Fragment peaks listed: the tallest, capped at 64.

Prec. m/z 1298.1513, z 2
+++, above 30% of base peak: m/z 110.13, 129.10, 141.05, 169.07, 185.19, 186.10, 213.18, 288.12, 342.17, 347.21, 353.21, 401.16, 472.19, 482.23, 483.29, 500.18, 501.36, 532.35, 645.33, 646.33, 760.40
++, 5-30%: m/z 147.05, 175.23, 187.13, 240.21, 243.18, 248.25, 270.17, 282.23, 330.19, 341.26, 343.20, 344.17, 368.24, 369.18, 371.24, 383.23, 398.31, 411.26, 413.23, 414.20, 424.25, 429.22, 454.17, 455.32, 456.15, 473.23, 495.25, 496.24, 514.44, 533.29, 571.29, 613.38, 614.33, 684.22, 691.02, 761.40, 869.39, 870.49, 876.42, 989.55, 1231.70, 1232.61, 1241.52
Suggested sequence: VLESAIANAEHNDGADIDDLK(+57.02)VTK
How sure: high
Mods: carbamidomethylation on K21
Formula: C109H179N31O42
Calculated monoisotopic mass: 2594.2824 Da
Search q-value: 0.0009
Fragment annotation: 110.13 is immonium H; 129.10 is y1-H2O; 147.05 is y1; 185.19 is a2; 213.18 is b2; 248.25 is y2; 330.19 is y3-NH3; 342.17 is b3; 347.21 is y3; 411.26 is b4-H2O; 429.22 is b4; 482.23 is b5-H2O; 500.18 is b5; 532.35 is y4; 533.29 is y4 13C; 613.38 is b6; 645.33 is y5; 646.33 is y5 13C; 684.22 is b7; 760.40 is y6; 761.40 is y6 13C; 869.39 is b9; 1231.70 is y11

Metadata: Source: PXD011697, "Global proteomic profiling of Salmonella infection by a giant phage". This one is from Salmonella phage SPN3US. Sample details: material: cells; medium: M9CA medium with glucose. Protease used: trypsin. The experiment used Orbitrap Fusion Lumos as its mass spectrometer. Fragment m/z values are accurate only to about 0.5.